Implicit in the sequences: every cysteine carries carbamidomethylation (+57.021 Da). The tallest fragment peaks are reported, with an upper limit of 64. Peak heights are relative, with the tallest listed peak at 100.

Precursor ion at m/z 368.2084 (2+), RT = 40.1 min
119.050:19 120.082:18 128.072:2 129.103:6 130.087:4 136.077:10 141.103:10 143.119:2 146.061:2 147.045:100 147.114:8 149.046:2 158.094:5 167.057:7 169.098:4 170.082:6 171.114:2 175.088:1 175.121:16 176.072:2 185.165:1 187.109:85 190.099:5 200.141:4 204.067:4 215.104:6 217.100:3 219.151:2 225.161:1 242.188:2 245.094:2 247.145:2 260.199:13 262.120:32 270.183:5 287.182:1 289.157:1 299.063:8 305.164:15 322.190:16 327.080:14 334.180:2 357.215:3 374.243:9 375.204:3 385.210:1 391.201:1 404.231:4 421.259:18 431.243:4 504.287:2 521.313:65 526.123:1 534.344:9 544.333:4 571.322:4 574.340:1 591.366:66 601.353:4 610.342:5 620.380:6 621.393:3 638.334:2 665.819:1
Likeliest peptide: N[Deamidated]VFNIK
Est. probability: 99%
Modifications: deamidation on N1; Molecular formula: C34H54N8O10; Protein: Tigger transposable element-derived protein 4 (TIGD4, Q8IY51); Residues: 178-183; Protein's organism: Homo sapiens
Peak annotations:
120.082	immonium F
129.103	y1-H2O
130.087	y1-NH3
147.114	y1
187.109	a2
215.104	b2
242.188	y2-H2O
260.199	y2
334.180	a3
357.215	y3-NH3
374.243	y3
375.204	int(FNI)
504.287	y4-NH3
521.313	y4
620.380	y5

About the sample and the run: The sample was sourced from Homo sapiens. The protein sample was treated with trypsin for digestion. The technique used to fragment the peptides was HCD.